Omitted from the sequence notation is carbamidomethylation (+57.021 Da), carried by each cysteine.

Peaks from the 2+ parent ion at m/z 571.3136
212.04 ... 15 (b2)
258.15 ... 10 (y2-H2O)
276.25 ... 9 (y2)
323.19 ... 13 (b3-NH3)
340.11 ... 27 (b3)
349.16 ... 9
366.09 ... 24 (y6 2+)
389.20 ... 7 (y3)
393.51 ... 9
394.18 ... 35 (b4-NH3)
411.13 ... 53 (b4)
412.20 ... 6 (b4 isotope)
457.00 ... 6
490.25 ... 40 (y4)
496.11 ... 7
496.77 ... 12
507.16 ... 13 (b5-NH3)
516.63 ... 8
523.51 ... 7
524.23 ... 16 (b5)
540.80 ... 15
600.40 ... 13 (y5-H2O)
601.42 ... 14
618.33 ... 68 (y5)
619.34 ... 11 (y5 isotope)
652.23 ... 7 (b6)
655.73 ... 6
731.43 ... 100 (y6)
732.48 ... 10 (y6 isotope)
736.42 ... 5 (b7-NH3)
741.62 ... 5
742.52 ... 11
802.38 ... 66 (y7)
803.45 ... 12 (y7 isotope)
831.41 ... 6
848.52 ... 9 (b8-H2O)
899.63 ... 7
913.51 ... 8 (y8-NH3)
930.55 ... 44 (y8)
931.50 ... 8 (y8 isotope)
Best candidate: (+26)-ANQAIQTLEK [65%]
Precursor neutral mass: 1140.613 Da

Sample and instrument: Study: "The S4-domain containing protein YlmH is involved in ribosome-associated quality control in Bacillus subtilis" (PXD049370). Source species: Bacillus subtilis subsp. subtilis str. 168. Sample conditions: strain: 168; material: cells; medium: LB; extract: anti-FLAG affinity pull-down, in-gel tryptic digest. Enzymatic digestion was performed using trypsin. The experiment used Q Exactive Plus as its mass spectrometer. MS2 resolution: low (0.5 m/z tolerance).